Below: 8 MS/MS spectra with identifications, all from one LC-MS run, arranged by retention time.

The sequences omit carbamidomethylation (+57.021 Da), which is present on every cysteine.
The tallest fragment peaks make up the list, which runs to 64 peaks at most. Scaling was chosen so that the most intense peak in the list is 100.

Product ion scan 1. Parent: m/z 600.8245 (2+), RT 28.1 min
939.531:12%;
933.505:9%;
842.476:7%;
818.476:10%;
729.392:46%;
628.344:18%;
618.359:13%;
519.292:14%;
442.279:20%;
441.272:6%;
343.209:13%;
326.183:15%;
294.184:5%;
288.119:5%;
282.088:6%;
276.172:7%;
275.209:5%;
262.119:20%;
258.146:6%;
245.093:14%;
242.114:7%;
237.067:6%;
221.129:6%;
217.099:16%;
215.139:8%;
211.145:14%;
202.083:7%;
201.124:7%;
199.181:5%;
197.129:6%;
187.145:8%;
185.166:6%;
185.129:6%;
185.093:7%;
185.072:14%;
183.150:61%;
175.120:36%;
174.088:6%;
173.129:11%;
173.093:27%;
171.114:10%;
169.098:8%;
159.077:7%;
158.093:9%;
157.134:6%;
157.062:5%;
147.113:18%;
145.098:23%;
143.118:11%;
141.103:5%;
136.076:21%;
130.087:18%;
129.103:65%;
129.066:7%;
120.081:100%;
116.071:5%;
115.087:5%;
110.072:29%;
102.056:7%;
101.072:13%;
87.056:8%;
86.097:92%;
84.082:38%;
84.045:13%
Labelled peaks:
ion	m/z
imm. F	120.081
imm. L/I	86.097
y_7	729.392
y_1	175.120
b_2	262.119
y_4	442.279
y_6	628.344
y_3-NH3	326.183
b_2-NH3	245.093
imm. E-H2O	84.045
y_3	343.209
y_9	939.531
y_1-NH3	158.093
imm. N	87.056
y_8	842.476
imm. E	102.056
internal-TGE	288.119
Leading candidate: FNPITGEVPAR 99%
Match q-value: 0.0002; Species: Cavia porcellus

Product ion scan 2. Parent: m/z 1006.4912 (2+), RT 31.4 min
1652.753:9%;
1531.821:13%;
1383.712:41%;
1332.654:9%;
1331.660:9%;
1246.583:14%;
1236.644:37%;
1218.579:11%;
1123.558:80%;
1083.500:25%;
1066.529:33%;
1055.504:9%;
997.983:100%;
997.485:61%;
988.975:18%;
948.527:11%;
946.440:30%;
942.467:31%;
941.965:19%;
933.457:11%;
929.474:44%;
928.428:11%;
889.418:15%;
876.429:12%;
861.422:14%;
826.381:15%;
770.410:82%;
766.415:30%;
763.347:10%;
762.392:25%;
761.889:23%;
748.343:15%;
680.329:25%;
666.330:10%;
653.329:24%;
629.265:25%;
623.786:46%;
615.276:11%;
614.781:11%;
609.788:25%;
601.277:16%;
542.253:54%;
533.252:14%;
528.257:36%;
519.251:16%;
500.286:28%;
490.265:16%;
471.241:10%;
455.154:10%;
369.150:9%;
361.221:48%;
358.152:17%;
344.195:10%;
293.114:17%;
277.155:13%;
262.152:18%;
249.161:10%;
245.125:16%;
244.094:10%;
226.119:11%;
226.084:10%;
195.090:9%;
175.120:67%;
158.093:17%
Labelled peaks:
ion	m/z
prec-NH3^2	997.983
y_12^2	770.410
y_9	1123.558
y_1	175.120
prec-H2O^2	997.485
b_9^2	542.253
y_3	361.221
b_10^2	623.786
y_7	929.474
y_11	1383.712
y_10	1236.644
y_8	1066.529
y_15^2 iso1	942.467
y_6	766.415
b_8	946.440
b_5	629.265
b_9	1083.500
b_11^2	680.329
y_5	653.329
y_15^2	941.965
y_2	262.152
internal-GHY	358.152
y_1-NH3	158.093
internal-YE	293.114
y_2-NH3	245.125
y_4	490.265
b_7	889.418
b_13^2	826.381
b_9-H2O^2	533.252
a_7	861.422
internal-YL	277.155
y_14-NH3^2	876.429
b_10-NH3^2	615.276
y_15-NH3^2	933.457
b_8-H2O	928.428
b_10-H2O^2	614.781
internal-YL-CO	249.161
b_2-H2O	226.084
b_4-H2O	455.154
b_2	244.094
y_3-NH3	344.195
internal-GH	195.090
a_9	1055.504
Leading candidate: ENNDRFIGHYLYEVSR 99%
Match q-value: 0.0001; Species: Cavia porcellus

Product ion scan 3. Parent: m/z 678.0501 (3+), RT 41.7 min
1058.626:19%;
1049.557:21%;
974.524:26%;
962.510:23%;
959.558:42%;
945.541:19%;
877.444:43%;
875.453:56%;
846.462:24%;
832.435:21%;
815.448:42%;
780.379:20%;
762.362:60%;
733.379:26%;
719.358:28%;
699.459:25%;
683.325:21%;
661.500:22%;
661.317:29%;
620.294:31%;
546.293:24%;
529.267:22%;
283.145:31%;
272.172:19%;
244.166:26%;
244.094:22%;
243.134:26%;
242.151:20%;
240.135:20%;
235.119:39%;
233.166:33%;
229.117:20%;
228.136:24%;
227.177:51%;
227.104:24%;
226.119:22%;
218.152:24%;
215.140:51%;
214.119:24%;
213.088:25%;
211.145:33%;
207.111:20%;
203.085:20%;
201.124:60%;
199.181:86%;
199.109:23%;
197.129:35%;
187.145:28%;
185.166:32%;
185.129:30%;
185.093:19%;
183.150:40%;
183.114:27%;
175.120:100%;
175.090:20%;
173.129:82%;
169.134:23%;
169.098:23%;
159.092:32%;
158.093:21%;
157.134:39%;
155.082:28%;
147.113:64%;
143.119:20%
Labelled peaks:
ion	m/z
a_2	199.181
y_1	147.113
y_2-NH3	201.124
y_7	762.362
y_8	875.453
b_2	227.177
b_8	959.558
imm. W	159.092
internal-PHWAQ	620.294
y_6	661.317
y_9	974.524
y_5	546.293
y_2	218.152
y_5-NH3	529.267
b_9	1058.626
Leading candidate: LLLPHWAQVVLTDQEAAK 99%
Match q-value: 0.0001; Species: Cavia porcellus

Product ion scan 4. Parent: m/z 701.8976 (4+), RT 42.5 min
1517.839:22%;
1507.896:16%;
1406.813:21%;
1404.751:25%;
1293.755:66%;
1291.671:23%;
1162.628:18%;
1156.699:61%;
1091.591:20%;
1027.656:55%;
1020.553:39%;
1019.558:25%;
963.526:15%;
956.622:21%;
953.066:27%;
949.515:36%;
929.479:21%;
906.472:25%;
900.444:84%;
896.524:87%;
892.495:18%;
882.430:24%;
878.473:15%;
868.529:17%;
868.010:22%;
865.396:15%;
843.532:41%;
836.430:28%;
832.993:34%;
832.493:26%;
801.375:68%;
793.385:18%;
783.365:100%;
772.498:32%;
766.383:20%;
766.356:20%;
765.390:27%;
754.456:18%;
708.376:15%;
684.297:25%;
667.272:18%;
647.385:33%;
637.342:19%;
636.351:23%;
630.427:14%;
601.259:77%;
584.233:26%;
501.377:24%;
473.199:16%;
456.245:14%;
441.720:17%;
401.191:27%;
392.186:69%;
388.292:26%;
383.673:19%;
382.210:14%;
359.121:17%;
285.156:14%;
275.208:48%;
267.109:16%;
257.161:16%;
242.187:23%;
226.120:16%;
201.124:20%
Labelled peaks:
ion	m/z
b_7-H2O	783.365
y_18^2	896.524
b_8	900.444
b_5	601.259
b_7-H2O^2	392.186
b_7	801.375
y_12	1293.755
y_11	1156.699
y_10	1027.656
y_2	275.208
y_8	843.532
y_16^2 iso1	832.993
y_12^2	647.385
y_7	772.498
b_7^2	401.191
y_19^2	953.066
b_5-NH3	584.233
y_3	388.292
y_16^2	832.493
b_8-H2O	882.430
y_4	501.377
internal-LK	242.187
y_17^2	868.010
y_9	956.622
internal-VT	201.124
y_14^2	754.456
b_8-H2O^2	441.720
internal-DDQ	359.121
b_2-NH3	226.120
y_14	1507.896
internal-HE	267.109
b_4	473.199
internal-GAGV	285.156
y_5	630.427
Leading candidate: NKDDQVTVIGAGVTLHEALAAAELLKK 99%
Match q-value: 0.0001; Species: Cavia porcellus

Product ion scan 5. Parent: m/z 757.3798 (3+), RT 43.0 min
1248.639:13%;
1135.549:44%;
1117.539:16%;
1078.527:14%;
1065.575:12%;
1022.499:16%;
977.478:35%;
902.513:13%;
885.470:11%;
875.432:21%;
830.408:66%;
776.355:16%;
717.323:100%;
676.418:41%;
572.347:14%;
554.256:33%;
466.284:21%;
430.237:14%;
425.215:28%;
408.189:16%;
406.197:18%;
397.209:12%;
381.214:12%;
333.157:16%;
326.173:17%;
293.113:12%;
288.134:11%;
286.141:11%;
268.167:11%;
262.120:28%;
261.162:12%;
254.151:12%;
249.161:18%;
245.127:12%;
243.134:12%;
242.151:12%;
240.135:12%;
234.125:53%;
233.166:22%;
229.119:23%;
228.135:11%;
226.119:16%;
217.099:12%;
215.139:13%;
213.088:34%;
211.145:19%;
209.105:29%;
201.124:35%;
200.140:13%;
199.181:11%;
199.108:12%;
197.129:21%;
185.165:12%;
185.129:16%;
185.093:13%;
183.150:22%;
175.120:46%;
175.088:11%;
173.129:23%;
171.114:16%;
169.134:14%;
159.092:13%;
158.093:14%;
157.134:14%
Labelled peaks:
ion	m/z
y_5	717.323
y_6	830.408
a_2	234.125
y_1	175.120
y_9	1135.549
y_7	977.478
y_4	554.256
b_2	262.120
y_3	425.215
internal-FL-CO	233.166
b_8	875.432
internal-LYE	406.197
y_9-H2O	1117.539
b_7	776.355
internal-LG	171.114
b_9	1022.499
y_3-NH3	408.189
b_3	333.157
y_8	1078.527
y_1-NH3	158.093
internal-AK	200.140
y_10	1248.639
y_2-NH3	245.127
internal-YE	293.113
internal-FL	261.162
Leading candidate: NFAEAKDVFLGTFLYEYSR 99%
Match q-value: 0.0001; Species: Cavia porcellus

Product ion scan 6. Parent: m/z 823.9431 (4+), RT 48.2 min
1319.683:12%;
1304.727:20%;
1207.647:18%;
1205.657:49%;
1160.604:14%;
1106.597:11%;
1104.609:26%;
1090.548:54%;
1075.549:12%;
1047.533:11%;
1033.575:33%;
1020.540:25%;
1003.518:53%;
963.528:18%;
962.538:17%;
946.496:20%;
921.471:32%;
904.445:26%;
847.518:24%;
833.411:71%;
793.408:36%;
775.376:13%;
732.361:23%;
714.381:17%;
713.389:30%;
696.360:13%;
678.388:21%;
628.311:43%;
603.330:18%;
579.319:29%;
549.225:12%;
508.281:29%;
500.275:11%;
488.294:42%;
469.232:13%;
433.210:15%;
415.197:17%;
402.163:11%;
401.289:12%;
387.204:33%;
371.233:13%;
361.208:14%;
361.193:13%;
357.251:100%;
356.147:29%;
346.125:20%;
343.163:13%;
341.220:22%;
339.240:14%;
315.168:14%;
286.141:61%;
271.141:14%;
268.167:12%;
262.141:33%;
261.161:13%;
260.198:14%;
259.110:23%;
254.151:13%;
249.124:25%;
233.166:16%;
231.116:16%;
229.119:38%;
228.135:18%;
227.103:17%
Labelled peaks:
ion	m/z
internal-DVA	286.141
y_9-NH3	1003.518
b_6-H2O	628.311
y_7	793.408
y_2	262.141
y_8	921.471
y_5	579.319
y_4	508.281
internal-PEE	356.147
y_8-NH3	904.445
a_2	249.124
y_9	1020.540
b_2-H2O	259.110
y_6	678.388
b_4-H2O	415.197
b_4	433.210
y_3	361.208
y_11-CH4SO	1160.604
internal-KPI	339.240
internal-GVN	271.141
b_7-H2O	775.376
internal-VQD	343.163
internal-IPEE	469.232
y_12-H2O	1319.683
b_10-NH3	1075.549
Leading candidate: EFGVNVFIVSVAKPIPEELGM[Oxidation]VQDVAFVDK 90%
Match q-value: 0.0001
Likely interfering peptide: IVQVTAADAFLDLIR/2 at m/z 822.97, with b_3 341.220, y_3 401.289, y_8 962.538, y_9 1033.575, y_10 1104.609, y_11 1205.657, y_12 1304.727

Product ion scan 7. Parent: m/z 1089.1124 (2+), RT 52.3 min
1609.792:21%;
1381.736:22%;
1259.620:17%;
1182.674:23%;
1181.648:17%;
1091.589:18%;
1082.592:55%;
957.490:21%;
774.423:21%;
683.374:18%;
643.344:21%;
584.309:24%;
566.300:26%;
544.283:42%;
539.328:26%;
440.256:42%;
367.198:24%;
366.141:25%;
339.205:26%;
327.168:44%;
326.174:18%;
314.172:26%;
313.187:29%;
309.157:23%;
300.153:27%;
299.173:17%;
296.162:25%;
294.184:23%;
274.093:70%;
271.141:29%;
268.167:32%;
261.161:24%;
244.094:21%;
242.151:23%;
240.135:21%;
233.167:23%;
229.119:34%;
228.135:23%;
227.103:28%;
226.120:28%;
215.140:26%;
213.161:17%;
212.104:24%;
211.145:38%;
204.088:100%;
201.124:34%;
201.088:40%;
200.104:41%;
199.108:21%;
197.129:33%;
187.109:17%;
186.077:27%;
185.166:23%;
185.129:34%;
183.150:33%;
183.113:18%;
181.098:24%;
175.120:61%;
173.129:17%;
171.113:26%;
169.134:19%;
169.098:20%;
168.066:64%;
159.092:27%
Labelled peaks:
ion	m/z
y_9	1082.592
y_4	544.283
b_2	201.088
b_6-H2O	566.300
b_3	314.172
b_3-H2O	296.162
b_4-H2O	367.198
b_6	584.309
y_2	294.184
y_12	1381.736
y_5	643.344
b_7	683.374
y_10	1181.648
Leading candidate: EALAQAVLAEVPTQLVSYFK 90%
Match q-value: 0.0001; Species: Cavia porcellus

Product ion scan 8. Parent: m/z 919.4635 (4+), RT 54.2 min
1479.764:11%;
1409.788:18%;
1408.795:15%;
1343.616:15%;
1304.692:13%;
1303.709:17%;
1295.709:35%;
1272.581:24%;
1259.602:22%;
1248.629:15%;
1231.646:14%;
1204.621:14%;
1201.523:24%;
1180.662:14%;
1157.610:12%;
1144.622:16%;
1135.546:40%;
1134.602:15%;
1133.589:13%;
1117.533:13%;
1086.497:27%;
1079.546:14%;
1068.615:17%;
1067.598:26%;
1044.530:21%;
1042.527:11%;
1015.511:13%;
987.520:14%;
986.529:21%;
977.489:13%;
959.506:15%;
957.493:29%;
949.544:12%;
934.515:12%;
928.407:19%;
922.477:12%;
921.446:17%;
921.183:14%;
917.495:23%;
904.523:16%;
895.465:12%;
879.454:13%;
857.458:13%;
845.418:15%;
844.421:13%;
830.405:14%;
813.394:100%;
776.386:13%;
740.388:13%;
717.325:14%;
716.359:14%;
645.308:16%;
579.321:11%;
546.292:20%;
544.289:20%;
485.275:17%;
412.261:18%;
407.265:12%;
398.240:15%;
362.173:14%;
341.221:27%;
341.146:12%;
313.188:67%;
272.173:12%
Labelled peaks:
ion	m/z
y_8	813.394
b_3	313.188
y_11	1086.497
y_3	341.221
y_12	1201.523
y_13	1272.581
b_4	412.261
y_5	485.275
y_6	645.308
y_14	1343.616
y_4	398.240
internal-VPLP	407.265
Leading candidate: AQLVPLPVSTYVEFAVVATDCAAADGTDPACSGPPK 90%
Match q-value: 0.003; Species: Cavia porcellus

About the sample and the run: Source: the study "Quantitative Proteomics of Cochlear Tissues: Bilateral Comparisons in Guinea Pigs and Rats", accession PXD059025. Species listed for the study: Rattus norvegicus and Cavia porcellus. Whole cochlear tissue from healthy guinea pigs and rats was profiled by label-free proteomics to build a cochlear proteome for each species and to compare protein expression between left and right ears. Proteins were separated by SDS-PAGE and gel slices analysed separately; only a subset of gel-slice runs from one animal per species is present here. Sample details: run type: fraction series; material: cochlea (whole tissue); health: healthy; extract: SDS-PAGE in-gel trypsin digest; fraction: gel slice 4. Enzymatic digestion was performed using trypsin. Fragmentation by HCD; spectra measured on Q Exactive.